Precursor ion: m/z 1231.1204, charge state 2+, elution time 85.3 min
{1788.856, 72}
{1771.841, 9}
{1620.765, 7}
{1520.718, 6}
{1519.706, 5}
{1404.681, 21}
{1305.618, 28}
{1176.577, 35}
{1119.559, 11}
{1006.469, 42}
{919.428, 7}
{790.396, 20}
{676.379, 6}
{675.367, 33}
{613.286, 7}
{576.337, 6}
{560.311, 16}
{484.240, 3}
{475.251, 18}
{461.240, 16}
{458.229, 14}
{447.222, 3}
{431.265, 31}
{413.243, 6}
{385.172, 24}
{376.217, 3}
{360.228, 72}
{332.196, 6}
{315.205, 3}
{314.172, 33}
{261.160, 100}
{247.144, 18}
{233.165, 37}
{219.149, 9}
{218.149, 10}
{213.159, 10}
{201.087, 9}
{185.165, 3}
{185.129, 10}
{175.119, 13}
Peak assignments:
mz,ion
218.149,y2+ +AK
475.251,y4+ +QE
675.367,y6+ +SI
790.396,y7+ +D
919.428,y8+ +E
1006.469,y9+ +S
1119.559,y10+ +L
1176.577,y11+ +G
1305.618,y12+ +E
1404.681,y13+ +V
1519.706,y14+ +D
1620.765,y15+ +T
1788.856,y17+ +PA
261.160,b2+ +IF
360.228,b3+ +V
458.229,y4-NH3+
1771.841,y17-NH3+
233.165,a2+
185.129,internal LA
185.165,internal VL-CO
201.087,internal AE
213.159,internal VL
219.149,internal FV-CO
247.144,internal FV
314.172,internal LAE
385.172,internal PATD
413.243,internal VLAE
431.265,internal FVLA
484.240,internal PATDV
613.286,internal PATDVE
1520.718,y14+ M+1
Match: IFVLAEPATDVEGLSEDSIQEAK, 0.98
Modifications: none | Formula: C108H173N25O40 | Bond coverage: 15 of 22 | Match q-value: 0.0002

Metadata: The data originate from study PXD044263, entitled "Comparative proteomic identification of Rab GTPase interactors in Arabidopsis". Organism(s): Arabidopsis thaliana. Experimental condition: strain: Col-0; material: roots; treatment: naphthyl acetic acid; dose: 5 µM; time: 3 days after treatment (17 days growth); medium: 0.3x Murashige and Skoog, 1% sucrose, liquid; extract: anti-GFP co-immunoprecipitation of crosslinked microsomes. Peptides were generated by digestion with trypsin. Instrument for these spectra: Q Exactive.